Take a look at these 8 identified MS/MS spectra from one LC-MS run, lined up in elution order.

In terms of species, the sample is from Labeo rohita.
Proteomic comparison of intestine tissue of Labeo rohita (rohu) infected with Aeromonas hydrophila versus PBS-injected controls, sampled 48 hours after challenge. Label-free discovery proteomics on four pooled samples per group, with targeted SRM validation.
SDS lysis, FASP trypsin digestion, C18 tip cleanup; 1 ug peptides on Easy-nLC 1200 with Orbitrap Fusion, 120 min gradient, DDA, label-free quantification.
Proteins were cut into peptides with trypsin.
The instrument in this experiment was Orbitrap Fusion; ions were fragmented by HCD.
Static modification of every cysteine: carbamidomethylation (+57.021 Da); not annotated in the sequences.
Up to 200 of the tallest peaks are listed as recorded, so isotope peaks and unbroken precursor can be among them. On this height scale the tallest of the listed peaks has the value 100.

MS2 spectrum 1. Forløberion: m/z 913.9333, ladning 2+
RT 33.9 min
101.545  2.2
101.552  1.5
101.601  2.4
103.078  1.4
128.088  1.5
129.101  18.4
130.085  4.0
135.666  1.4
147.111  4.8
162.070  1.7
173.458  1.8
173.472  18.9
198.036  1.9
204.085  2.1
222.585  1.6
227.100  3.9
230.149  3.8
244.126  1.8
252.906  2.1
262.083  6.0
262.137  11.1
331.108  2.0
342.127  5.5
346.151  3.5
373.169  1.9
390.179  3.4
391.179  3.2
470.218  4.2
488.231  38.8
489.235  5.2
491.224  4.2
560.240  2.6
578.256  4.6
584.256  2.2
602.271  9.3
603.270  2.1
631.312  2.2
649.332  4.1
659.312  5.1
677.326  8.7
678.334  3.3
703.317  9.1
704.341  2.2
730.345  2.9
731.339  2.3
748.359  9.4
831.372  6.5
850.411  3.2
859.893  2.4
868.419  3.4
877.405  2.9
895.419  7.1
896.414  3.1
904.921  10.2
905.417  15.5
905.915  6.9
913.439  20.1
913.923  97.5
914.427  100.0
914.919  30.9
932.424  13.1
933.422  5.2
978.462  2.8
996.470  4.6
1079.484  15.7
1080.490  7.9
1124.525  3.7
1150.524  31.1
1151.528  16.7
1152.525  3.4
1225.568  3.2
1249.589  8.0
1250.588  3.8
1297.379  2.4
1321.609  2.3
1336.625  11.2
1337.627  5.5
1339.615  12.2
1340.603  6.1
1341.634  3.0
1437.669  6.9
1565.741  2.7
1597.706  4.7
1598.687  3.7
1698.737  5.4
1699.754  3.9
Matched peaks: y1+ +K 147.111 | y2+ +D 262.137 | y4+ +PE 488.231 | y5+ +N 602.271 | y6+ +T 703.317 | y7+ +Q 831.372 | y8+ +T 932.424 | y9+ +F 1079.484 | y10+ +A 1150.524 | y11+ +V 1249.589 | y12+ +S 1336.625 | y13+ +T 1437.669 | y14+ +C 1597.706 | y15+ +T 1698.737 | b2+ +KT 230.149 | b3+ +C 390.179 | b4+ +T 491.224 | b5+ +S 578.256 | b6+ +V 677.326 | b7+ +A 748.359 | b8+ +F 895.419 | b9+ +T 996.470 | b10+ +Q 1124.525 | b11+ +T 1225.568 | b12+ +N 1339.615 | y1-H2O+ 129.101 | y1-NH3+ 130.085 | y2-H2O+ 244.126 | y3-H2O+ 373.169 | y4-H2O+ 470.218 | y5-H2O+ 584.256 | b5-H2O+ 560.240 | b6-H2O+ 659.312 | b7-H2O+ 730.345 | b7-NH3+ 731.339 | b8-H2O+ 877.405 | b9-H2O+ 978.462 | b12-H2O+ 1321.609 | precursor-H2O++ 904.921 | precursor-NH3++ 905.417 | precursor++ 913.923 | internal-PE 227.100 | internal-TC 262.083 | internal-PED 342.127 | y4+ iso1 489.235 | y5+ iso1 603.270 | b6+ iso1 678.334 | precursor-NH3++ iso1 905.915 | precursor++ iso1 914.427 | y8+ iso1 933.422 | y9+ iso1 1080.490 | y10+ iso1 1151.528 | y10+ iso2 1152.525 | y11+ iso1 1250.588 | y12+ iso1 1337.627 | y15+ iso1 1699.754
Peptide call: KTCTSVAFTQTNPEDK [confident]
PTMs: only the fixed ones
Monoisotopic mass: 1825.8516 Da
Explained intensity: 81%
Protein match: 60S ribosomal protein L7a (ROHU_030687, A0A498LPH1)

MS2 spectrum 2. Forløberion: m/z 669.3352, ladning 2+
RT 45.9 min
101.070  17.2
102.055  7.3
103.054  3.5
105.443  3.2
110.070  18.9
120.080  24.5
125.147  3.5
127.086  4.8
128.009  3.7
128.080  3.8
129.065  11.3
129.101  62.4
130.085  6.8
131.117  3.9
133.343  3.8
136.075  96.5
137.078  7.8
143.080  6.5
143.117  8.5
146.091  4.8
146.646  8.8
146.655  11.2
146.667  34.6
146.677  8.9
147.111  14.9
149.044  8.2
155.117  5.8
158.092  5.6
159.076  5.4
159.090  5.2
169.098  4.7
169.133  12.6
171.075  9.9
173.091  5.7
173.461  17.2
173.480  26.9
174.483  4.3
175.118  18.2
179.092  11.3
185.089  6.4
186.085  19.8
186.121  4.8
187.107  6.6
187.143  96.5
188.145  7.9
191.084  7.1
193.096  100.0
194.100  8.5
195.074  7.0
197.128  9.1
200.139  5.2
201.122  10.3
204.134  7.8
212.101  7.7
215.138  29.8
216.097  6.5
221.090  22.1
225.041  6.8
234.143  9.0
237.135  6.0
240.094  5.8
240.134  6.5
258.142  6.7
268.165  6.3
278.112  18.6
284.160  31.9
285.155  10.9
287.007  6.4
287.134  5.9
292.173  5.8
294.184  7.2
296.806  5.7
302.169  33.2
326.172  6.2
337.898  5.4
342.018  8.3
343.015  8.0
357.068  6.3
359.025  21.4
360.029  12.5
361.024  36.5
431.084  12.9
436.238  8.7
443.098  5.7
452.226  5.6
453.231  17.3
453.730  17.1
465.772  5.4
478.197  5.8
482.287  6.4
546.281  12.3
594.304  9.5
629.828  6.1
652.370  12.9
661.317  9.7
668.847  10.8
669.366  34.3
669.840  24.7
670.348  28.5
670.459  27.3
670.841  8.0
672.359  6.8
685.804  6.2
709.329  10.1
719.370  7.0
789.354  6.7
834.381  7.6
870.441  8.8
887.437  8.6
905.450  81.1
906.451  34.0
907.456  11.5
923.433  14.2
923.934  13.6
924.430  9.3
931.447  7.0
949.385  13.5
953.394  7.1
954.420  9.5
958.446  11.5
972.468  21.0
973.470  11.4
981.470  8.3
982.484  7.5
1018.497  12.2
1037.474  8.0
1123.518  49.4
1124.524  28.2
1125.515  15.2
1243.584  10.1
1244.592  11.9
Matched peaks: y1+ +K 147.111 | y2+ +S 234.143 | y4+ +TT 436.238 | y6+ +SA 594.304 | y7+ +D 709.329 | y9+ +PV 905.450 | y9++ 453.231 | y11+ +SM 1123.518 | b2+ +TI 215.138 | b3+ +S 302.169 | y1-H2O+ 129.101 | y1-NH3+ 130.085 | y9-H2O+ 887.437 | b2-H2O+ 197.128 | b3-H2O+ 284.160 | a2+ 187.143 | a2+ iso1 188.145 | y9++ iso1 453.730 | y9+ iso1 906.451 | y9+ iso2 907.456 | y11+ iso1 1124.524
Peptide call: TISMPVDSATTSK [confident]
PTMs: none
Monoisotopic mass: 1336.6544 Da
Explained intensity: 31%

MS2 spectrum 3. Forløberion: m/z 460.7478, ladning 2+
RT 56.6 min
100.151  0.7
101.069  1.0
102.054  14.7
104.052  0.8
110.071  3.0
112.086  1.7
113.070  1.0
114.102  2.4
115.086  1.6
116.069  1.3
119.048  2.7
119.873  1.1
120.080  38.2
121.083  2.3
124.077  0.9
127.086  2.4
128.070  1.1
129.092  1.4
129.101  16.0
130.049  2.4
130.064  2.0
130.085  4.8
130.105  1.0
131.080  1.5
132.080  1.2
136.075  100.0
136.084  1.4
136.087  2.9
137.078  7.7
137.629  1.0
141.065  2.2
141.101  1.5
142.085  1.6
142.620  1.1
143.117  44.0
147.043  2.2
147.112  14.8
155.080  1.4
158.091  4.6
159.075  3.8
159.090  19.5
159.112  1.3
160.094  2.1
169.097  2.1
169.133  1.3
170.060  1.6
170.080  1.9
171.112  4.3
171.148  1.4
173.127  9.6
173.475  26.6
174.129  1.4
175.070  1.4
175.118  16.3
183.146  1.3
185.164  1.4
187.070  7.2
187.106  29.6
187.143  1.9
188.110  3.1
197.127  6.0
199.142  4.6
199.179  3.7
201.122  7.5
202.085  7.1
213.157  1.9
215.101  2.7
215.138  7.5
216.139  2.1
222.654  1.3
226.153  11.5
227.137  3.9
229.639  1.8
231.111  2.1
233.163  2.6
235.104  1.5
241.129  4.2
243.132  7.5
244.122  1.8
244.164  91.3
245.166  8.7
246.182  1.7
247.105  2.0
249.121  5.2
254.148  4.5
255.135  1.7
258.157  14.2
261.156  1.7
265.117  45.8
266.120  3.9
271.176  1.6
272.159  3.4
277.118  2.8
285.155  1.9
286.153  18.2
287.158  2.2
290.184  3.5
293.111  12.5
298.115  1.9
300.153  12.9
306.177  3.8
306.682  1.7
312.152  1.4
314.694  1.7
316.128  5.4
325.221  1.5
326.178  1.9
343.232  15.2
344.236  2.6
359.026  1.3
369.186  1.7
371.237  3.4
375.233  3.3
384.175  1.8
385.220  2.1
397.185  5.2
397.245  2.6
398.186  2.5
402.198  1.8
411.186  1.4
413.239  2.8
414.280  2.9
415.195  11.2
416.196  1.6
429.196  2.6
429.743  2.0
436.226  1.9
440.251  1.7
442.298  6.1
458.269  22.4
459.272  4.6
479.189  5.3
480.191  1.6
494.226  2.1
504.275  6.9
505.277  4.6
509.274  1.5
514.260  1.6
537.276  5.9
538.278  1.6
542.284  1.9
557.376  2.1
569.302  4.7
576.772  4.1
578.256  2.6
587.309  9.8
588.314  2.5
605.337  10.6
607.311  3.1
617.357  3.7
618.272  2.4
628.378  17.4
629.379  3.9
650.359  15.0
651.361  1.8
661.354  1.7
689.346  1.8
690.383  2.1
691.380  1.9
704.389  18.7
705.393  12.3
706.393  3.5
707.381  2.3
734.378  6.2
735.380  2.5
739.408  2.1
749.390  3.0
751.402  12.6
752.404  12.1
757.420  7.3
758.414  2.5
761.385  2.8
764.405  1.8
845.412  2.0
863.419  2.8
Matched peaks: y1+ +K 147.112 | y2+ +P 244.164 | y3+ +V 343.232 | y4+ +V 442.298 | y5+ +W 628.378 | y5++ 314.694 | y6+ +E 757.420 | b2+ +YE 293.111 | b3+ +W 479.189 | b4+ +V 578.256 | y1-H2O+ 129.101 | y1-NH3+ 130.085 | y2-H2O+ 226.153 | y2-NH3+ 227.137 | y3-H2O+ 325.221 | y5-NH3++ 306.177 | y6-H2O+ 739.408 | a2+ 265.117 | internal-WVV 385.220 | internal-EWV-H2O 397.185 | internal-EWV 415.195 | internal-EWVV 514.260 | imm. E 102.054 | imm. Y 136.075 | imm. W 159.090 | imm. Y iso1 137.078 | imm. W iso1 160.094 | y2+ iso1 245.166 | a2+ iso1 266.120 | y5-NH3++ iso1 306.682 | y3+ iso1 344.236 | internal-EWV-H2O iso1 398.186 | internal-EWV iso1 416.196 | b3+ iso1 480.191 | y5+ iso1 629.379
Peptide call: YEWVVPK [confident]
PTMs: none
Monoisotopic mass: 919.4804 Da
Explained intensity: 41%

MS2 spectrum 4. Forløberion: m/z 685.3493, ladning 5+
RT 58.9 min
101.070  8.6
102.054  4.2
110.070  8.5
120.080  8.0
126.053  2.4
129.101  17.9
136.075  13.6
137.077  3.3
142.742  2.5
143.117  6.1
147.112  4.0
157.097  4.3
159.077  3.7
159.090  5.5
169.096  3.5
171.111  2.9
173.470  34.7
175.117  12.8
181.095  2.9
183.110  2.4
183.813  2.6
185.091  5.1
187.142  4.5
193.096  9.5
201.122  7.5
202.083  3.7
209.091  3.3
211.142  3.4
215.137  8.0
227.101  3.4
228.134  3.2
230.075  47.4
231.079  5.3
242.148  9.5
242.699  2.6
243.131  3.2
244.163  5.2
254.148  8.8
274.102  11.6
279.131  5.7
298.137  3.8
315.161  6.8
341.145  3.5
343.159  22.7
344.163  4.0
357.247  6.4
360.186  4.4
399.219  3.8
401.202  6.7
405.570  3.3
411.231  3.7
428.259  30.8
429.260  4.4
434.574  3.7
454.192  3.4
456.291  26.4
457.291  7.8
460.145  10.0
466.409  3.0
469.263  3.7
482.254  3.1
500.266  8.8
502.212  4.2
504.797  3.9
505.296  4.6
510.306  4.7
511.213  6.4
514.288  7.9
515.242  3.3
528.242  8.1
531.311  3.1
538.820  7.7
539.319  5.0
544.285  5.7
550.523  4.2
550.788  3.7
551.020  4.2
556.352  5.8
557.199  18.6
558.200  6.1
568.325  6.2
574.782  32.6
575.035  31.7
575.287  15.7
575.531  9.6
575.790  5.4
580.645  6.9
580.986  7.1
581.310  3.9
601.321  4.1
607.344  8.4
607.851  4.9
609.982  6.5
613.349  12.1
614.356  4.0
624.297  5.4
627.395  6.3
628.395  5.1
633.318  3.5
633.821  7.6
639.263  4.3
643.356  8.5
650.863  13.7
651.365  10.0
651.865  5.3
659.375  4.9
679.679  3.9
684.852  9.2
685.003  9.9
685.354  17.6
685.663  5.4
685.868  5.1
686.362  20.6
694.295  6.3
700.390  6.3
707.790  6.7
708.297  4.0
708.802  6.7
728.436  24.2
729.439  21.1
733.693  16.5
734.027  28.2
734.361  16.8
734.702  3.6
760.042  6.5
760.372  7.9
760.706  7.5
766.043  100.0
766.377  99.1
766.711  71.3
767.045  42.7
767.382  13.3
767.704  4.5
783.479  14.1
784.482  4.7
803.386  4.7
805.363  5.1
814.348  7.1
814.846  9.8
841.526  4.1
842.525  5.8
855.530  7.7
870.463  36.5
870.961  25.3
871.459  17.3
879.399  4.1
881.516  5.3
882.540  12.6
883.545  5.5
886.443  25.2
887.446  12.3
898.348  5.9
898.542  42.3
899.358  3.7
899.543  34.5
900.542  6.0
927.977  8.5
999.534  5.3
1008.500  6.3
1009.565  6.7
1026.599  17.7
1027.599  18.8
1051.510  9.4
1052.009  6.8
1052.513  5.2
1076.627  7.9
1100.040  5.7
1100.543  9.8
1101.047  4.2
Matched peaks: y1+ +R 175.117 | y4+ +PGV 428.259 | y5+ +K 556.352 | y7+ +NI 783.479 | y8+ +V 882.540 | y9++ +H 510.306 | y10+ +G 1076.627 | y10++ 538.820 | y11++ +H 607.344 | y12++ +S 650.863 | y13++ +V 700.390 | y16++ +PEN 870.463 | y16+++ 580.645 | y17++ +D 927.977 | y19++ +SC 1051.510 | y20++ +P 1100.040 | y20+++ 733.693 | y21+++ +P 766.043 | b2+ +LT 215.137 | b5+ +GIE 514.288 | b6+ +V 613.349 | b9+ +TGD 886.443 | b10+ +L 999.534 | y4-NH3+ 411.231 | b3-H2O+ 254.148 | a2+ 187.142 | a3+ 244.163 | internal-TGD 274.102 | internal-PEN 341.145 | internal-ENV 343.159 | internal-GIEV 399.219 | internal-TGIE 401.202 | internal-PSCD 460.145 | internal-PPSCD 557.199 | imm. Q 101.070 | imm. E 102.054 | imm. H 110.070 | internal-ENV iso1 344.163 | y4+ iso1 429.260 | y10++ iso1 539.319 | internal-PPSCD iso1 558.200 | y11++ iso1 607.851 | b6+ iso1 614.356 | y12++ iso1 651.365 | y12++ iso2 651.865 | y20+++ iso1 734.027 | y20+++ iso2 734.361 | y21+++ iso1 766.377 | y21+++ iso2 766.711 | y21+++ iso3 767.045 | y7+ iso1 784.482 | y16++ iso1 870.961 | y16++ iso2 871.459 | y8+ iso1 883.545 | b9+ iso1 887.446 | y19++ iso1 1052.009 | y19++ iso2 1052.513 | y20++ iso1 1100.543 | y20++ iso2 1101.047
Peptide call: LTGIEVTGDLQPPSCDPENVSHGHVNIKPGVR [confident]
PTMs: only the fixed ones
Monoisotopic mass: 3421.7049 Da
Explained intensity: 49%

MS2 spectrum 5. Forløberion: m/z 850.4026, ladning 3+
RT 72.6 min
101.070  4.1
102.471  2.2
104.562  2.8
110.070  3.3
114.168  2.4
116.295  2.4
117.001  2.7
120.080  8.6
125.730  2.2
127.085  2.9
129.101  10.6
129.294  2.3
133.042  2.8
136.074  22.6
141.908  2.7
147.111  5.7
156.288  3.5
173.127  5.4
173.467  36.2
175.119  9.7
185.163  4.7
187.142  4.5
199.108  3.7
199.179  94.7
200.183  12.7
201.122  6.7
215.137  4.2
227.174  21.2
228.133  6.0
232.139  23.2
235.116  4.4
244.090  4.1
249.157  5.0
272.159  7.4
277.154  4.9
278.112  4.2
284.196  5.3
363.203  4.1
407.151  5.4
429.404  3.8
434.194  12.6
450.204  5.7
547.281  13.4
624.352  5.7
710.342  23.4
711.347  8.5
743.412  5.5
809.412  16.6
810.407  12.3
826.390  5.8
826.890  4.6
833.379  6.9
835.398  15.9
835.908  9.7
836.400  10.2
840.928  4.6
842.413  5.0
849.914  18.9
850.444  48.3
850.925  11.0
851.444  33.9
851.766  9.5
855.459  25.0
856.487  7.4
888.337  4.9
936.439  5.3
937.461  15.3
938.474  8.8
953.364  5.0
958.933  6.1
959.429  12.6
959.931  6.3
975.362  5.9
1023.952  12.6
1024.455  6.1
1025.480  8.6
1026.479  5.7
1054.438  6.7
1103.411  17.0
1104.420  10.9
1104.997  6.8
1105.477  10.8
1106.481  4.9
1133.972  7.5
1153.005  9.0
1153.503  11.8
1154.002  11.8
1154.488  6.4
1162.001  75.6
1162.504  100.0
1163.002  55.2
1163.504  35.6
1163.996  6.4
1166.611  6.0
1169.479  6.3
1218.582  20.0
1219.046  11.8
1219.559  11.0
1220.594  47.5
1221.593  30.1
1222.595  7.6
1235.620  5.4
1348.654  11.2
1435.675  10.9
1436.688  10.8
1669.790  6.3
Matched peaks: y1+ +R 175.119 | y2+ +G 232.139 | y4+ +SD 434.194 | y5+ +L 547.281 | y6+ +Y 710.342 | y7+ +V 809.412 | y8+ +Q 937.461 | y10+ +PW 1220.594 | y11+ +Q 1348.654 | y12+ +S 1435.675 | y14+ +PH 1669.790 | y14++ 835.398 | y16++ +CS 958.933 | y18++ +YE 1104.997 | y20++ +GG 1162.001 | b2+ +II 227.174 | b3+ +G 284.196 | y14-H2O++ 826.390 | y20-H2O++ 1153.005 | b9-H2O+ 959.429 | a2+ 199.179 | internal-LS-CO 173.127 | internal-LS 201.122 | internal-QV 228.133 | internal-PH 235.116 | internal-YL-CO 249.157 | internal-YL 277.154 | internal-GGY 278.112 | internal-GGYE 407.151 | internal-PHSQ 450.204 | imm. Q 101.070 | imm. H 110.070 | imm. C(cam) 133.042 | imm. Y 136.074 | a2+ iso1 200.183 | y6+ iso1 711.347 | y14-H2O++ iso1 826.890 | y20-H2O++ iso1 1153.503 | y20-H2O++ iso2 1154.002 | y20++ iso1 1162.504 | y20++ iso2 1163.002 | y20++ iso3 1163.504 | y10+ iso1 1221.593 | y10+ iso2 1222.595 | y12+ iso1 1436.688
Peptide call: IIGGYECSPHSQPWQVYLSDGR [confident]
PTMs: only the fixed ones
Monoisotopic mass: 2548.1805 Da
Explained intensity: 60%
Protein match: trypsin (H4Q32_027918, A0ABQ8LE24)

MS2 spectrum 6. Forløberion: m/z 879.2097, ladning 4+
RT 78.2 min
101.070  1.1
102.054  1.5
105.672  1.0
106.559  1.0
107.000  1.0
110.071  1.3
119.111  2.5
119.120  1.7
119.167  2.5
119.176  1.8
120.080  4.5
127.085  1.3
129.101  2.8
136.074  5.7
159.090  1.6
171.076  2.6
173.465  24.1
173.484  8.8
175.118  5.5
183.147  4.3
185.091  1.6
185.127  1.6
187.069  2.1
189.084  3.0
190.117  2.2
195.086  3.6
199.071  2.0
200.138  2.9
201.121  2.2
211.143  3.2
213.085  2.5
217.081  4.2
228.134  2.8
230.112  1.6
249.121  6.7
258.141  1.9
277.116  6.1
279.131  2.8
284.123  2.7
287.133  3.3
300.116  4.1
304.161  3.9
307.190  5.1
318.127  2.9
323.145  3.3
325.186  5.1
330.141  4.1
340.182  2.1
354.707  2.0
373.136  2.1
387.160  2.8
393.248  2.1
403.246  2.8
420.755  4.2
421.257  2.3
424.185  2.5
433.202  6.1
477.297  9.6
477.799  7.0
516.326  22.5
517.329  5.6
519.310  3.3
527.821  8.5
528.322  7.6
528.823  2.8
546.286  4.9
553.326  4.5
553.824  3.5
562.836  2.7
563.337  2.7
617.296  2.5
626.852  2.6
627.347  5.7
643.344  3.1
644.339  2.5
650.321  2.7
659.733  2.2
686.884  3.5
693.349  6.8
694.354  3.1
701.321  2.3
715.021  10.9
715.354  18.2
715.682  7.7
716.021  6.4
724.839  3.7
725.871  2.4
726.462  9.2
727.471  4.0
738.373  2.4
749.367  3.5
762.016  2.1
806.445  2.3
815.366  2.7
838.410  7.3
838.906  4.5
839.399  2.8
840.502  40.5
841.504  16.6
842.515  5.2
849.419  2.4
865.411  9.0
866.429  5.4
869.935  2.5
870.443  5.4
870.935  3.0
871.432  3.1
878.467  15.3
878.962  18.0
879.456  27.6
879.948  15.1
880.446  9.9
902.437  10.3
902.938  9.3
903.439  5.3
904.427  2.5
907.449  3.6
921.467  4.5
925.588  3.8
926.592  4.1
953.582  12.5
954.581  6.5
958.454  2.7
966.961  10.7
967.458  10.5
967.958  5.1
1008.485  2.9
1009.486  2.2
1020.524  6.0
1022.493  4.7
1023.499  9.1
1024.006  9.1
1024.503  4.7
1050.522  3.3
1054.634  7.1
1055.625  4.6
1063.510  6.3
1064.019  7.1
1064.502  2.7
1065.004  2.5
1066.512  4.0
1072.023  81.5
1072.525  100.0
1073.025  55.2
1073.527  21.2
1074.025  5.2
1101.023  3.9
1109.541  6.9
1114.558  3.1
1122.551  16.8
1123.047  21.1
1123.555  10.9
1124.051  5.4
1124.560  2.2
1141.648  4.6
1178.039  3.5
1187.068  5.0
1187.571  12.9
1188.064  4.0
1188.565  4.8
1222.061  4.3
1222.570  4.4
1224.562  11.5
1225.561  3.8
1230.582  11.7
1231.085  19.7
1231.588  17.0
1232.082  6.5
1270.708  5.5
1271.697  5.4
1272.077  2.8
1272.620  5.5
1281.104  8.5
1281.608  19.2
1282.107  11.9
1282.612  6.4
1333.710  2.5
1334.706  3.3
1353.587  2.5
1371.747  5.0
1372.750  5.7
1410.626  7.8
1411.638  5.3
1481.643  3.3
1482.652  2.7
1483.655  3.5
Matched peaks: y1+ +R 175.118 | y8+ 865.411 | y11++ +RPD 617.296 | y13++ +NT 724.839 | y15++ +NL 838.410 | y16++ +Q 902.437 | y17++ +E 966.961 | y18++ +L 1023.499 | y19++ +P 1072.023 | y19+++ 715.021 | y20++ +T 1122.551 | y21++ +E 1187.068 | y22++ +S 1230.582 | y23++ +T 1281.104 | b3+ +RFV 403.246 | b4+ +L 516.326 | b5++ +P 307.190 | b6+ +L 726.462 | b7+ +N 840.502 | b7++ 420.755 | b8+ +I 953.582 | b8++ 477.297 | b9+ +T 1054.634 | b9++ 527.821 | b11+ +SE 1270.708 | b12+ +T 1371.747 | y19-NH3++ 1063.510 | y22-NH3++ 1222.061 | b9-NH3++ 519.310 | b11-H2O++ 626.852 | b11-NH3++ 627.347 | a8+ 925.588 | internal-TS-H2O 171.076 | internal-LP-CO 183.147 | internal-PD-CO 185.091 | internal-TS 189.084 | internal-SE-H2O 199.071 | internal-LN-CO 200.138 | internal-LP 211.143 | internal-PD 213.085 | internal-SE 217.081 | internal-LN 228.134 | internal-PDS 300.116 | internal-TSE 318.127 | internal-PLN 325.186 | internal-PLE 340.182 | imm. Q 101.070 | imm. E 102.054 | imm. F 120.080 | b7++ iso1 421.257 | b8++ iso1 477.799 | b4+ iso1 517.329 | b9++ iso1 528.322 | b9++ iso2 528.823 | y19+++ iso1 715.354 | y19+++ iso2 715.682 | y19+++ iso3 716.021 | b6+ iso1 727.471 | y15++ iso1 838.906 | b7+ iso1 841.504 | y16++ iso1 902.938 | y16++ iso2 903.439 | a8+ iso1 926.592 | b8+ iso1 954.581 | y17++ iso1 967.458 | y17++ iso2 967.958 | y18++ iso1 1024.006 | y18++ iso2 1024.503 | y19-NH3++ iso1 1064.019 | y19++ iso1 1072.525 | y19++ iso2 1073.025 | y19++ iso3 1073.527 | y20++ iso1 1123.047 | y20++ iso2 1123.555 | y20++ iso3 1124.051 | y21++ iso1 1187.571 | y21++ iso2 1188.064 | y21++ iso3 1188.565 | y22-NH3++ iso1 1222.570 | y22++ iso1 1231.085 | y22++ iso2 1231.588 | y22++ iso3 1232.082 | y23++ iso1 1281.608 | y23++ iso2 1282.107 | y23++ iso3 1282.612 | b12+ iso1 1372.750
Peptide call: RFVLPLNITSETPLEQNLNTRPDSTATAVCR [confident]
PTMs: only the fixed ones
Monoisotopic mass: 3512.8046 Da
Explained intensity: 67%
Protein match: Carotenoid-cleaving dioxygenase, mitochondrial (H4Q32_002964, A0ABQ8MPE0)
Likely interfering peptide: EFAGEDTSDLFLEER [z=2] - b2+ 277.116 | y2+ 304.161 | y3+ 433.202 | y4+ 546.286 | y5+ 693.349 | y7+ 921.467 | y9+ 1109.541 | y10+ 1224.562 | y12+ 1410.626

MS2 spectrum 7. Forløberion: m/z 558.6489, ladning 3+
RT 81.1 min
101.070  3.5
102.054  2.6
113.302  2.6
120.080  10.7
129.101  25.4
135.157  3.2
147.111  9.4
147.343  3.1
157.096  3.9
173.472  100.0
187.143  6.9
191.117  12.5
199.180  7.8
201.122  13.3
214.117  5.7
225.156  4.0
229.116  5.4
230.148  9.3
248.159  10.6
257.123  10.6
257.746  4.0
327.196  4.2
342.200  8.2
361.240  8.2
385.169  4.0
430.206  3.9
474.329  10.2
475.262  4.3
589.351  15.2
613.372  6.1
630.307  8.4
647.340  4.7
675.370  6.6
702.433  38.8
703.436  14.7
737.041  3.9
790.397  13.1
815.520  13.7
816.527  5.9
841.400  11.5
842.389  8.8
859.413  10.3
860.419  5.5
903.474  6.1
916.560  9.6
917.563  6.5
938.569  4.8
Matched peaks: y1+ +K 147.111 | y2+ +T 248.159 | y3+ +L 361.240 | y4+ +I 474.329 | y5+ +D 589.351 | y6+ +I 702.433 | y7+ +I 815.520 | y8+ +T 916.560 | b2+ +TK 230.148 | b6+ 630.307 | b8+ +QT 859.413 | b8++ 430.206 | y1-H2O+ 129.101 | b8-H2O+ 841.400 | b8-NH3+ 842.389 | internal-IID 342.200 | imm. Q 101.070 | imm. E 102.054 | y6+ iso1 703.436 | y7+ iso1 816.527 | b8+ iso1 860.419 | y8+ iso1 917.563
Peptide call: TKGVDEQTIIDILTK [confident]
PTMs: none
Monoisotopic mass: 1672.9247 Da
Explained intensity: 49%

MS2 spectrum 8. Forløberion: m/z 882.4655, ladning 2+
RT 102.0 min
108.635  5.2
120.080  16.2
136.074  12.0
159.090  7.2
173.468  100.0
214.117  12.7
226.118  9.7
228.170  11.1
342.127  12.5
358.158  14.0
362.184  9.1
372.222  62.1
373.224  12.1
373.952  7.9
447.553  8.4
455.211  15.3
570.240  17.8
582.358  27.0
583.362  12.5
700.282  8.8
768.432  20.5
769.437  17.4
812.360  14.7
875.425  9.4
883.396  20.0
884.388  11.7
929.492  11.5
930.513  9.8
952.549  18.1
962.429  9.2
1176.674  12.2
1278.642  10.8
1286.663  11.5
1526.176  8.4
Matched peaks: y3+ +PQK 372.222 | y5+ +PL 582.358 | y6+ +W 768.432 | y8+ +AL 952.549 | b3+ +(pyro)-QTE 342.127 | b4+ +L 455.211 | b5+ +D 570.240 | b7+ +EI 812.360 | y10-H2O+ 1176.674 | internal-PQ 226.118 | internal-ELD 358.158 | imm. W 159.090 | y3+ iso1 373.224 | y5+ iso1 583.362 | y6+ iso1 769.437
Peptide call: (pyro)-QTELDEIALWPLPQK [confident]
PTMs: cyclisation to pyroglutamate on the N-terminus
Monoisotopic mass: 1762.9142 Da
Explained intensity: 48%